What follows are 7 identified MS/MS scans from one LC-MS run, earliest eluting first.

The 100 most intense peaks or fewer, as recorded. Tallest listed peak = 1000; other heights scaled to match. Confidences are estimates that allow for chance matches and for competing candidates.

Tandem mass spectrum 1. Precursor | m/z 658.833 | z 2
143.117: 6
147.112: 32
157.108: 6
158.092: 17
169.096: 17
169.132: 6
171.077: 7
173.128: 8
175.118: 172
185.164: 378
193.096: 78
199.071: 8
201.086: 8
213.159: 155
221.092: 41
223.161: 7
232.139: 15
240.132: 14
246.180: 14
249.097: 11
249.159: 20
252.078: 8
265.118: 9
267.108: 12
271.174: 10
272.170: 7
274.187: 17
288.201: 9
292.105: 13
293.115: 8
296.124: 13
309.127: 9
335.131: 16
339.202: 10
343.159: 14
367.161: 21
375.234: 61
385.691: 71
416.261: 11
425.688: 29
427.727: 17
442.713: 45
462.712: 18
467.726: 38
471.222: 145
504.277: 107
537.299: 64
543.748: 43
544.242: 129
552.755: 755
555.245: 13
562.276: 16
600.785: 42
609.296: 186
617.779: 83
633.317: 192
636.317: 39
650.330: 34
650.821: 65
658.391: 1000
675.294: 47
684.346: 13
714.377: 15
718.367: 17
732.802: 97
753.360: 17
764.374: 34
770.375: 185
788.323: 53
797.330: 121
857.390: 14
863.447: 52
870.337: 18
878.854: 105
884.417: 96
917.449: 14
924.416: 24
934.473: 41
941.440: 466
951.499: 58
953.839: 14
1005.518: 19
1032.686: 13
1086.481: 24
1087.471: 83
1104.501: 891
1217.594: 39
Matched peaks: 175.12 (y1); 274.19 (y2); 375.23 (y3); 504.28 (y4); 633.32 (y5); 770.38 (y6); 385.69 (y6²⁺); 884.42 (y7); 442.71 (y7²⁺); 941.44 (y8); 471.22 (y8²⁺); 1104.50 (y9); 552.76 (y9²⁺); 1217.59 (y10); 609.30 (y10²⁺); 213.16 (b2); 684.35 (b6); 157.11 (y1-H2O); 158.09 (y1-NH3); 1087.47 (y9-NH3); 543.75 (y9-H2O²⁺); 544.24 (y9-NH3²⁺); 600.79 (y10-NH3²⁺); 924.42 (b8-H2O); 462.71 (b8-H2O²⁺); 185.16 (a2); 193.10 (YG-CO internal); 221.09 (YG internal); 249.10 (HE-H2O internal); 267.11 (HE internal); 309.13 (GNH internal); 335.13 (YGN internal)
Peptide matches:
1) VIYGNHEETVR	confident
Molecular formula: C57H89N17O19
Matched intensity: 65%
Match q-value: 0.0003
Species: Arabidopsis thaliana

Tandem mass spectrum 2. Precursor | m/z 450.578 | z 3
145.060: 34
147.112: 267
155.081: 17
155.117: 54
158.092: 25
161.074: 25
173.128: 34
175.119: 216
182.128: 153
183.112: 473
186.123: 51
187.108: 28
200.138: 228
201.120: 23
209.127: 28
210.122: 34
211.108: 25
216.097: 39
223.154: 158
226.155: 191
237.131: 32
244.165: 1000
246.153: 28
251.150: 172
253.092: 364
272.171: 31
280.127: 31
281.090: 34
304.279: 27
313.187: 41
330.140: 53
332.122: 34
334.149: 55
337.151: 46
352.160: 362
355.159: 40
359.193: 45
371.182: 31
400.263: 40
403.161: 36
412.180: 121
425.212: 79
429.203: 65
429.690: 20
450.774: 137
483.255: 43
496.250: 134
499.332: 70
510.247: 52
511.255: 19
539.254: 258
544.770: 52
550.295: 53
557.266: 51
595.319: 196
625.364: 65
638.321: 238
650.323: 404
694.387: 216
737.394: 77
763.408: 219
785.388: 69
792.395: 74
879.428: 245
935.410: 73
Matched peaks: 147.11 (y1); 244.17 (y2); 359.19 (y3); 496.25 (y4); 595.32 (y5); 694.39 (y6); 557.27 (b6); 226.16 (y2-H2O); 210.12 (b2-H2O); 211.11 (b2-NH3); 355.16 (b4-NH3); 425.21 (b5-H2O); 539.25 (b6-H2O); 638.32 (b7-H2O); 737.39 (b8-H2O); 200.14 (a2); 216.10 (SGA internal); 313.19 (NVV internal); 330.14 (SGAN internal); 352.16 (VHD internal)
Peptide matches:
1) QVSGANVVVHDPK	confident
Molecular formula: C58H96N18O19
Matched intensity: 47%
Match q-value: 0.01

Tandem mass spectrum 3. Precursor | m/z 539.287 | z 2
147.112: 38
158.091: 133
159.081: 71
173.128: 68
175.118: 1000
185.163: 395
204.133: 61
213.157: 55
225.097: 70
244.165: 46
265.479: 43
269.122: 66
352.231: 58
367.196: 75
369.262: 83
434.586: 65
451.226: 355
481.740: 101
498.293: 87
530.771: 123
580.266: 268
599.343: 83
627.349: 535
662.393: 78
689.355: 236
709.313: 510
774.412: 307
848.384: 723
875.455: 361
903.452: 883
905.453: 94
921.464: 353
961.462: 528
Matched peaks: 175.12 (y1); 451.23 (y3); 580.27 (y4); 709.31 (y5); 213.16 (b2); 369.26 (b3); 498.29 (b4); 627.35 (b5); 774.41 (b6); 903.45 (b7); 158.09 (y1-NH3); 848.38 (y6-NH3); 961.46 (y7-NH3); 352.23 (b3-NH3); 185.16 (a2); 875.46 (a7); 530.77 (precursor-NH3²⁺)
Peptide matches:
1) VLREEFER	confident
Molecular formula: C47H76N14O15
Matched intensity: 81%
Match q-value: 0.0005

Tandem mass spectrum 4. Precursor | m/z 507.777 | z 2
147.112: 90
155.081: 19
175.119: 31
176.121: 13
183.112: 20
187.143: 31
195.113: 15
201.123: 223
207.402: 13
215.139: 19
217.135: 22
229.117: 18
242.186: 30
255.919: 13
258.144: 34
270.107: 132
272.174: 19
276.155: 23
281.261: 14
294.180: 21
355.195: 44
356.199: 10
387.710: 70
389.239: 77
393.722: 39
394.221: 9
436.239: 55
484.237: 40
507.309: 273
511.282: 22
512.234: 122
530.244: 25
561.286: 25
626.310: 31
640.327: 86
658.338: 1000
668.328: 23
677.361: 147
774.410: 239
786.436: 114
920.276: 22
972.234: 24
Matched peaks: 147.11 (y1); 276.16 (y2); 389.24 (y3); 561.29 (y5); 658.34 (y6); 786.44 (y7); 393.72 (y7²⁺); 229.12 (b2); 511.28 (b5); 626.31 (b6); 258.14 (y2-H2O); 640.33 (y6-H2O); 201.12 (a2); 155.08 (PG internal); 242.19 (LK internal); 270.11 (PGD internal); 512.23 (PGDLE internal); 394.22 (y7²⁺ 13C)
Peptide matches:
1) DLKPGDLEK	confident
Molecular formula: C44H75N11O16
Matched intensity: 63%
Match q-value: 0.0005

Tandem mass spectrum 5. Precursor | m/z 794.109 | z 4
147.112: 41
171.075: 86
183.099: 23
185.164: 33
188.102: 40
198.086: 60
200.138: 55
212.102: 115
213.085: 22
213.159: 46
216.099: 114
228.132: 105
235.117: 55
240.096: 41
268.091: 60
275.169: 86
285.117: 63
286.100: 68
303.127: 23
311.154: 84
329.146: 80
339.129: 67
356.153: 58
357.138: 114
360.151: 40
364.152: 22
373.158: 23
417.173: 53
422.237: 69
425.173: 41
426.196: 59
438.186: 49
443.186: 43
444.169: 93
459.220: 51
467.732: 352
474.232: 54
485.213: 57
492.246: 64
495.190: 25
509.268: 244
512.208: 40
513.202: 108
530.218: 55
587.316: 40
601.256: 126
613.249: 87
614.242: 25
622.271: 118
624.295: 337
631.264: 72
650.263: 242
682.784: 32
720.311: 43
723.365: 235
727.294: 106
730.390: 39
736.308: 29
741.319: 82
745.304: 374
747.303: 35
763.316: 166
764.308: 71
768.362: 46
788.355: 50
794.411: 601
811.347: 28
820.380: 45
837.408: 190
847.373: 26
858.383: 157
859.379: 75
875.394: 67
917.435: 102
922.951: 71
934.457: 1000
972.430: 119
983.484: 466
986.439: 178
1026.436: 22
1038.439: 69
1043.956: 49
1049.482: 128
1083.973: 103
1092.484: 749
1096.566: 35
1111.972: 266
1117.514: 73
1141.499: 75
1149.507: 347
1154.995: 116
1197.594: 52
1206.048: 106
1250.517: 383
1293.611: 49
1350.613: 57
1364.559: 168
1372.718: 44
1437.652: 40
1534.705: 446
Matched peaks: 147.11 (y1); 275.17 (y3); 422.24 (y4); 509.27 (y5); 624.30 (y6); 723.37 (y7); 837.41 (y8); 934.46 (y9); 467.73 (y9²⁺); 1049.48 (y10); 1293.61 (y12); 1350.61 (y13); 1437.65 (y14); 1534.71 (y15); 986.44 (y18²⁺); 1043.96 (y19²⁺); 1092.48 (y20²⁺); 1149.51 (y21²⁺); 1206.05 (y22²⁺); 216.10 (b2); 303.13 (b3); 763.32 (b8); 200.14 (y2-H2O); 492.25 (y5-NH3); 820.38 (y8-NH3); 917.44 (y9-NH3); 459.22 (y9-NH3²⁺); 1083.97 (y20-NH3²⁺); 198.09 (b2-H2O); 285.12 (b3-H2O); 286.10 (b3-NH3); 356.15 (b4-H2O); 357.14 (b4-NH3); 443.19 (b5-H2O); 444.17 (b5-NH3); 530.22 (b6-H2O); 631.26 (b7-H2O); 745.30 (b8-H2O); 858.38 (b9-H2O); 972.43 (b10-H2O); 811.35 (b15-H2O²⁺); 1111.97 (b21-NH3²⁺); 188.10 (a2); 212.10 (NP internal); 213.09 (PD internal); 228.13 (NI internal); 235.12 (HP internal); 329.15 (NVD internal); 360.15 (PFD internal); 417.17 (GPFD internal); 426.20 (DPNV internal); 438.19 (YHH internal); 513.20 (PDYH internal); 601.26 (PSGPFD internal); 650.26 (PDYHH internal); 859.38 (b9-H2O 13C)
Peptide matches:
1) QSSASSTNINPDYHHPSGPFDPNVDSFGAK	confident
Molecular formula: C137H197N39O49
Matched intensity: 68%
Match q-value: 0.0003

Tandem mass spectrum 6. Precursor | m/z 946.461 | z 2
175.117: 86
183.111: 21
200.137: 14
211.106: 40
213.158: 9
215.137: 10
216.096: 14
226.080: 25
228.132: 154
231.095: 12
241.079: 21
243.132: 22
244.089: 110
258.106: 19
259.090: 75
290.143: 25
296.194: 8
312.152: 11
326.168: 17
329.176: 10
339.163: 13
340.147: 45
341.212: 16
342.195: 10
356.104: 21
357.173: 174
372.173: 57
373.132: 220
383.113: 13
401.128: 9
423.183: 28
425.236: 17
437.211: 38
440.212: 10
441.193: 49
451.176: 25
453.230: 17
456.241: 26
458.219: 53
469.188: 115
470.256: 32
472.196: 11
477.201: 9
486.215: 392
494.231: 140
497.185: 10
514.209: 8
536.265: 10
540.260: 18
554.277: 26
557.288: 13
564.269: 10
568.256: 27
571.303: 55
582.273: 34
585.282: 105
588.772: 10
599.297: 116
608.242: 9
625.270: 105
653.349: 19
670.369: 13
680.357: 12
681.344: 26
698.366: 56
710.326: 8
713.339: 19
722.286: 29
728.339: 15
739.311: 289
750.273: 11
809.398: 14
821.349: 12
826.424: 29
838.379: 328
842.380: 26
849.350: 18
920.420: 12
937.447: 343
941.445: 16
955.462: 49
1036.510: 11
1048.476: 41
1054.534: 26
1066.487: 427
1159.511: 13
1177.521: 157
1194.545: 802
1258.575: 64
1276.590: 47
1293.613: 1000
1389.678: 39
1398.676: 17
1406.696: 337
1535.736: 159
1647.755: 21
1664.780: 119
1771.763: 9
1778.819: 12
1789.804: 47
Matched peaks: 175.12 (y1); 290.14 (y2); 437.21 (y3); 494.23 (y4); 625.27 (y5); 739.31 (y6); 838.38 (y7); 937.45 (y8); 1066.49 (y9); 1194.55 (y10); 1293.61 (y11); 1406.70 (y12); 1535.74 (y13); 1664.78 (y14); 1778.82 (y15); 228.13 (b2); 357.17 (b3); 486.22 (b4); 599.30 (b5); 698.37 (b6); 826.42 (b7); 955.46 (b8); 1054.53 (b9); 1398.68 (b12); 477.20 (y4-NH3); 608.24 (y5-NH3); 722.29 (y6-NH3); 821.35 (y7-NH3); 920.42 (y8-NH3); 1048.48 (y9-H2O); 1177.52 (y10-NH3); 588.77 (y10-H2O²⁺); 1276.59 (y11-NH3); 1389.68 (y12-NH3); 1647.76 (y14-NH3); 211.11 (b2-NH3); 339.16 (b3-H2O); 340.15 (b3-NH3); 469.19 (b4-NH3); 582.27 (b5-NH3); 680.36 (b6-H2O); 681.34 (b6-NH3); 809.40 (b7-NH3); 200.14 (a2); 329.18 (a3); 458.22 (a4); 571.30 (a5); 670.37 (a6); 213.16 (IV internal); 215.14 (EI-CO internal); 216.10 (NE-CO internal); 226.08 (NE-H2O internal); 231.10 (EE-CO internal); 241.08 (EE-H2O internal); 243.13 (EI internal); 244.09 (NE internal); 258.11 (QE internal); 259.09 (EE internal); 341.21 (IVQ internal); 372.17 (EEI internal); 373.13 (NEE internal); 456.24 (VQEV internal); 470.26 (EIVQ internal)
Peptide matches:
1) INEEIVQEVVNMGFDR	confident
Molecular formula: C81H130N22O28S
Matched intensity: 90%
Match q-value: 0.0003

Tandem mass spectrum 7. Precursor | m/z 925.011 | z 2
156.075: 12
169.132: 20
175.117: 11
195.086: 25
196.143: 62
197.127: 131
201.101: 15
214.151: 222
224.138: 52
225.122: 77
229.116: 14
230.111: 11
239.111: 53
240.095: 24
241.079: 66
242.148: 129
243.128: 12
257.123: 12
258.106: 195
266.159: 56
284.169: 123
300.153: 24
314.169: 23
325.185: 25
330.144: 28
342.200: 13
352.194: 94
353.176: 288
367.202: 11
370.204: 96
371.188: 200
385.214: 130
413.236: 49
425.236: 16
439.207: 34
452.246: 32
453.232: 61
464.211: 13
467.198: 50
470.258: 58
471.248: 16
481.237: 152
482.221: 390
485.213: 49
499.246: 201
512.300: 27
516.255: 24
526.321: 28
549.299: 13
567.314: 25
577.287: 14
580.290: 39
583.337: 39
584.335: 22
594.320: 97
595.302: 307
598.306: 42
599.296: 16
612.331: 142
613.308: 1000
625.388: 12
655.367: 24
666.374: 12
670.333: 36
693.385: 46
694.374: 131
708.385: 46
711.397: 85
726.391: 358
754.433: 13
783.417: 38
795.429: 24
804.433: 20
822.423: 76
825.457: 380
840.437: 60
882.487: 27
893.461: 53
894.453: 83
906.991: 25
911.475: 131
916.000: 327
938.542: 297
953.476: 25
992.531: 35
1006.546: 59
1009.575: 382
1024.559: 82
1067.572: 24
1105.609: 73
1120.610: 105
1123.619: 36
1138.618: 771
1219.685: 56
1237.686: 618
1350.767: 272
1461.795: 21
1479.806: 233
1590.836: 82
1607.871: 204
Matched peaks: 284.17 (y2); 385.21 (y3); 516.26 (y4); 613.31 (y5); 726.39 (y6); 825.46 (y7); 938.54 (y8); 1009.58 (y9); 1138.62 (y10); 1237.69 (y11); 1350.77 (y12); 1479.81 (y13); 1607.87 (y14); 804.43 (y14²⁺); 242.15 (b2); 370.20 (b3); 499.25 (b4); 612.33 (b5); 711.40 (b6); 840.44 (b7); 911.48 (b8); 1024.56 (b9); 1123.62 (b10); 266.16 (y2-H2O); 367.20 (y3-H2O); 708.39 (y6-H2O); 1120.61 (y10-H2O); 1461.80 (y13-H2O); 1590.84 (y14-NH3); 795.43 (y14-H2O²⁺); 224.14 (b2-H2O); 225.12 (b2-NH3); 352.19 (b3-H2O); 353.18 (b3-NH3); 481.24 (b4-H2O); 482.22 (b4-NH3); 594.32 (b5-H2O); 595.30 (b5-NH3); 693.39 (b6-H2O); 694.37 (b6-NH3); 822.42 (b7-H2O); 893.46 (b8-H2O); 894.45 (b8-NH3); 1006.55 (b9-H2O); 1105.61 (b10-H2O); 1219.69 (b11-NH3); 214.15 (a2); 471.25 (a4); 584.34 (a5); 916.00 (precursor-H2O²⁺); 229.12 (VE internal); 230.11 (QE-CO internal); 239.11 (TH internal); 240.10 (QE-H2O internal); 258.11 (QE internal); 300.15 (VEA internal); 314.17 (EAI internal); 330.14 (PMT internal); 342.20 (ELV internal); 371.19 (IQE internal); 413.24 (LVEA internal); 470.26 (QELV internal)
Peptide matches:
1) QIQELVEAIVLPMTHK	probable
Molecular formula: C83H141N21O24S
Matched intensity: 89%
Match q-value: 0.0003

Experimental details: The sample was prepared from Arabidopsis thaliana. Proteins were proteolysed with trypsin.